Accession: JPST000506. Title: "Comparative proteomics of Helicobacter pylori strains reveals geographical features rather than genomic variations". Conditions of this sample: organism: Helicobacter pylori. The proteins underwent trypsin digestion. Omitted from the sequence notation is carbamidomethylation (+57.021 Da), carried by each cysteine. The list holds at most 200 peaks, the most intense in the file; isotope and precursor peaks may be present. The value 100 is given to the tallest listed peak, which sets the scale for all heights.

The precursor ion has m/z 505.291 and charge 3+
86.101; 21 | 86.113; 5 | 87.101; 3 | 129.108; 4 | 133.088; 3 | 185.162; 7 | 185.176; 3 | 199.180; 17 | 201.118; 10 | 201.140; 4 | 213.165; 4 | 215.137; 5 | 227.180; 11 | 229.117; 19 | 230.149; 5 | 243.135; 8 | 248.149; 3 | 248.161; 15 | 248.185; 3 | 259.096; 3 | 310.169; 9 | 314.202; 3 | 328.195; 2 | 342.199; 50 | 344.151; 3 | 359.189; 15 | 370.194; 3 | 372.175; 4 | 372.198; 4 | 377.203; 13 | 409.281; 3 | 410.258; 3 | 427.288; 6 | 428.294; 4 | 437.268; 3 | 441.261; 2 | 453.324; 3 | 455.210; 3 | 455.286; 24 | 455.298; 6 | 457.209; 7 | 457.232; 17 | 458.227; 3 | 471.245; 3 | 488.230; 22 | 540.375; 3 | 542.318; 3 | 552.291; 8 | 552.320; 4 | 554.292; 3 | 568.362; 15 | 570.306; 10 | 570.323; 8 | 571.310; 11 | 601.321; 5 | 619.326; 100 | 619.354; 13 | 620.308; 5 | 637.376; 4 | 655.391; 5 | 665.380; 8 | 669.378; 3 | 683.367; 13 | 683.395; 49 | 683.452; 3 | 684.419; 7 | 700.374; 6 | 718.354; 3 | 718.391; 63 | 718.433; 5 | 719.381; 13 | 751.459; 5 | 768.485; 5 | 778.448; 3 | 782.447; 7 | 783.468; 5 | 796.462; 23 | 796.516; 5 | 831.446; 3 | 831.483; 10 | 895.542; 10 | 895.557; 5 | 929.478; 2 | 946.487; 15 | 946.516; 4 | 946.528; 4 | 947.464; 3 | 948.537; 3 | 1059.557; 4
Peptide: LLDLIDIVIEETK (0.99)
Modifications: none | Molecular formula: C69H120N14O23 | Monoisotopic mass: 1512.8651 Da | Intensity explained: 60% | Backbone bonds with an ion: 9 of 12 | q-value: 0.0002 | From protein: Lon protease (lon, P55995) | Location: 191-203 | Protein's organism: Helicobacter pylori | Observed mass: 1512.851 Da | Order taken from the database: I9-E10, T12-K13
Fragment annotation: 619.326 -> y5, 718.391 -> y6, 342.199 -> b3, 683.395 -> b6, 455.286 -> b4, 488.230 -> y4-H2O, 229.117 -> int. LD, 457.232 -> int. DLID, 199.180 -> a2, 568.362 -> b5, 248.161 -> y2, 359.189 -> y3-H2O, 377.203 -> y3, 227.180 -> b2, 831.483 -> y7, 310.169 -> y5²⁺, 243.135 -> int. IE, 665.380 -> b6-H2O, 700.374 -> y6-H2O, 601.321 -> y5-H2O, 895.557 -> b8, 230.149 -> y2-H2O, 372.175 -> int. IEE, 946.516 -> y8, 314.202 -> a3, 471.245 -> int. VIEE, 540.375 -> a5, 437.268 -> b4-H2O, 929.478 -> y8-NH3